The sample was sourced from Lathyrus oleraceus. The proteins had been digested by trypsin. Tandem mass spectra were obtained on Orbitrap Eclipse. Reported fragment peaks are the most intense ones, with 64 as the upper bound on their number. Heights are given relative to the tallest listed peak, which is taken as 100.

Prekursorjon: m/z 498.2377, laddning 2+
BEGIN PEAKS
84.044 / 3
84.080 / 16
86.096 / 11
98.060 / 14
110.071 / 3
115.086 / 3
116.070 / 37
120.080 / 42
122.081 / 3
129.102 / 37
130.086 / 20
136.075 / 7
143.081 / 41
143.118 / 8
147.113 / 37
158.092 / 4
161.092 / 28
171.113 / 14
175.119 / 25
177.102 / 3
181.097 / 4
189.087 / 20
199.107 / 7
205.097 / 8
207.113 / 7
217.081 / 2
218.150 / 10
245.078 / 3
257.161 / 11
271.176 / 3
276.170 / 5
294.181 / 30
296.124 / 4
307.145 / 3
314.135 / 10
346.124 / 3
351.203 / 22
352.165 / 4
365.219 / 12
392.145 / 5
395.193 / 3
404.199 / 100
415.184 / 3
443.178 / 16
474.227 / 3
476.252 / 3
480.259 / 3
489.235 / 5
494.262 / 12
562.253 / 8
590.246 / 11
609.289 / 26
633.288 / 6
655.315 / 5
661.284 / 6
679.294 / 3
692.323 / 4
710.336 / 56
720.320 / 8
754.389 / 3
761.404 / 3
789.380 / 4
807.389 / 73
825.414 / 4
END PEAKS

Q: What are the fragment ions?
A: y1 = 147.113; y2 = 218.150; y3 = 365.219; y4 = 494.262; y5 = 609.289; y6 = 710.336; y7 = 807.389; y7++ = 404.199; b2 = 189.087; y1-H2O = 129.102; y1-NH3 = 130.086; y4-H2O = 476.252; y6-H2O = 692.323; y7-H2O = 789.380; y7-H2O++ = 395.193; a2 = 161.092; precursor-H2O++ = 489.235; TP-CO internal = 171.113; TP-H2O internal = 181.097; TP internal = 199.107; TD internal = 217.081; DE internal = 245.078; PTD-H2O internal = 296.124; PTD internal = 314.135; TDE internal = 346.124; DEF internal = 392.145; TPTD internal = 415.184; PTDE internal = 443.178; PTDEF internal = 590.246; PTDEFA internal = 661.284; imm(E-H2O) = 84.044; imm(K-NH3) = 84.080; imm(F) = 120.080

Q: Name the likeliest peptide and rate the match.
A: STPTDEFAK (99%)

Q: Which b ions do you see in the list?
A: b2.